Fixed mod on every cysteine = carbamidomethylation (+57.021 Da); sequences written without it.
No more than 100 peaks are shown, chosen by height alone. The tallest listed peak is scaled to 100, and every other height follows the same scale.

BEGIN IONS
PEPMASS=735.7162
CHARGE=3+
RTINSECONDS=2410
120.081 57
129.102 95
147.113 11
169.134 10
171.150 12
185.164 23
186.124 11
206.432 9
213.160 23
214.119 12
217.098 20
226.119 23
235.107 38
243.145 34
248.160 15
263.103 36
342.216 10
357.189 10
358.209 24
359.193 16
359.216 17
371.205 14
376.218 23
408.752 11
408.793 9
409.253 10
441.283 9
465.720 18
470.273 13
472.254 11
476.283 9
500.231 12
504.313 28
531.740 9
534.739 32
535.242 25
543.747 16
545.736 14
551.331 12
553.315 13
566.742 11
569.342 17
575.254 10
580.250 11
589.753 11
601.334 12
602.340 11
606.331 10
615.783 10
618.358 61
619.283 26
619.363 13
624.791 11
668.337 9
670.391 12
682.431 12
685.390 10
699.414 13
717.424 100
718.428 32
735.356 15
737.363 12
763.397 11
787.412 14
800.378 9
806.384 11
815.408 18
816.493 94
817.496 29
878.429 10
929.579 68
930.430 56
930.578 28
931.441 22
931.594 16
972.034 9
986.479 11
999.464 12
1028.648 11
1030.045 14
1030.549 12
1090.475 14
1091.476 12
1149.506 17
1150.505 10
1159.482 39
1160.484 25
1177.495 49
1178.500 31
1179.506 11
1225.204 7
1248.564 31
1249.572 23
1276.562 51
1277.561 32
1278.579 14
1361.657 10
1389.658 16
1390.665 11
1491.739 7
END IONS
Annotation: y1 at 147.113; y2 at 248.160; y3 at 376.218; y4 at 504.313; y5 at 618.358; y6 at 717.424; y7 at 816.493; y7++ at 408.752; y8 at 929.579; y9 at 1028.648; y17++ at 972.034; b2 at 263.103; b5 at 619.283; b7 at 815.408; b8 at 930.430; b8++ at 465.720; b9 at 1090.475; b9++ at 545.736; b10 at 1177.495; b11 at 1276.562; b12 at 1389.658; y1-H2O at 129.102; y3-H2O at 358.209; y3-NH3 at 359.193; y5-NH3 at 601.334; y6-H2O at 699.414; b10-H2O at 1159.482; b10-H2O++ at 580.250; a2 at 235.107; a7 at 787.412; a10 at 1149.506; a11 at 1248.564; a12 at 1361.657; int(VI-CO) at 185.164; int(VN-CO) at 186.124; int(VI) at 213.160; int(VN) at 214.119; int(NK) at 243.145; int(VNK) at 342.216; int(AER) at 357.189; int(NKQ) at 371.205; int(VVNK) at 441.283; int(VNKQ) at 470.273; int(NKQT) at 472.254; F immonium at 120.081; y7++ isotope at 409.253; y5 isotope at 619.363; y6 isotope at 718.428; y7 isotope at 817.496; y8 isotope at 930.578; b8 isotope at 931.441; b9 isotope at 1091.476; a10 isotope at 1150.505; b10-H2O isotope at 1160.484; b10 isotope at 1178.500; b10 2nd isotope at 1179.506; a11 isotope at 1249.572; b11 isotope at 1277.561; b12 isotope at 1390.665
Top candidate: FDAERPVDCSVIVVNKQTK (secure)
Elemental formula: C95H157N27O31S; Explained intensity: 75%; Bond coverage: 14 of 18; Source protein: Nuclear receptor coactivator 5 (NCOA5, Q9HCD5); Residues: 192-210; Residues the ladder does not order: F1-D2, A3-R5, P6-V7

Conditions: Sample: Homo sapiens. Sample conditions: clinical group: histologically normal; time: fetal; material: ovary; extract: basic reversed-phase peptide fractionation; method: basic reversed-phase fractionation, LTQ Orbitrap Elite; fraction: 06. The peptides come from proteins digested with trypsin. Fragmentation | HCD.